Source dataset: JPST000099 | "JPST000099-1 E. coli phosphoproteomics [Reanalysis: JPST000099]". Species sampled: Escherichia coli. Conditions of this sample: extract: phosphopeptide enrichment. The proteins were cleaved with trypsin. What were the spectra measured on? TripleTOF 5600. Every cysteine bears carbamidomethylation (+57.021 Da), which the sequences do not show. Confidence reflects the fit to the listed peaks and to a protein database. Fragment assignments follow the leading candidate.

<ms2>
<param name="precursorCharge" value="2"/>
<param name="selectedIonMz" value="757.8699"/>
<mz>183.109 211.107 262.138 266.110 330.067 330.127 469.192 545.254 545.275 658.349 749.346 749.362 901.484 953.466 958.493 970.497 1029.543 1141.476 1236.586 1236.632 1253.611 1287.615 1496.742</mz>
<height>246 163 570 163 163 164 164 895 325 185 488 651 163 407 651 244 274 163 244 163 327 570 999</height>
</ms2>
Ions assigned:
m/z 262.138: y2 +DK
m/z 545.254: y5 +PAD
m/z 658.349: y6 +L
m/z 901.484: y8 +DK
m/z 958.493: y9 +G
m/z 1029.543: y10 +A
m/z 1287.615: y12 +EE
m/z 970.497: b9
m/z 1253.611: b12 +PAD
m/z 211.107: b2-NH3
m/z 469.192: b4-NH3
m/z 953.466: b9-NH3
m/z 1236.586: b12-NH3
m/z 749.362: parent-NH3(2+)
Hits: {"QVEEAGDKLPADDK": "90%"}
Modifications: none
Formula: C63H103N17O26
Mass error: -0.5 ppm
Cleavages seen: 7 of 13
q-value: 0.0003
Protein: Chaperone protein DnaK (dnaK, P0A6Z0)
Order not fixed by the main ion series: Q1-V2, D7-K8, P10-D12, D13-K14